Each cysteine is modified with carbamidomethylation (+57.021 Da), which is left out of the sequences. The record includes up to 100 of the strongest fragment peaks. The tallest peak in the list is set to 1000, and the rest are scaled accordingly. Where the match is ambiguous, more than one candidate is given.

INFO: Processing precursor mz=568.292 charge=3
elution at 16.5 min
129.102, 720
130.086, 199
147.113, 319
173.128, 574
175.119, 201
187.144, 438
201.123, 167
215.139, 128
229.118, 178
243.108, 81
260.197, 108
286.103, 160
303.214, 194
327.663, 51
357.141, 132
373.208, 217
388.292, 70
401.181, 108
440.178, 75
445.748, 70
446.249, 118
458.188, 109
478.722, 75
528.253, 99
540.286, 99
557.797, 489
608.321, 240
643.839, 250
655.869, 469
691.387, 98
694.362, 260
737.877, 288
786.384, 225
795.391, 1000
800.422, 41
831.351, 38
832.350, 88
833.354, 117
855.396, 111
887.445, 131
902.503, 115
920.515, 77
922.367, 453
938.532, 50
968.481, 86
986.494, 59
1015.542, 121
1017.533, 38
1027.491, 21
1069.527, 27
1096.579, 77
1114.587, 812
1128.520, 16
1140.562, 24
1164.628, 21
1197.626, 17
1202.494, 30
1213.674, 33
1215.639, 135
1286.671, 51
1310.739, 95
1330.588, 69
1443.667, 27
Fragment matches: y14^2 (795.391), y9 (1114.587), y1-18 (129.102), y9^2 (557.797), y1 (147.113), y13^2 (737.877), y12^2 (694.362), y11^2 (643.839), y10^2 (608.321), y14-18^2 (786.384), y1-17 (130.086), b2 (229.118), a2 (201.123), y10 (1215.639), y7 (902.503), y2 (260.197), y9-18 (1096.579), y3 (388.292), y11 (1286.671), y8 (1017.533), b13 (1443.667), y10-18 (1197.626)
Best hit: IN[Deamidated]STATPDQDRDKIK
Confidence: almost certain
Modified residues: deamidation on N2
Molecular formula: C70H119N21O28
Matched intensity: 53%
Backbone bonds with an ion: 11 of 14
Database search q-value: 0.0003
Protein: STE20-like serine/threonine-protein kinase (SLK, Q9H2G2)
Location: 1092-1106

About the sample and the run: Organism: Homo sapiens. Proteins were proteolysed with trypsin. The experiment used HCD for fragmentation.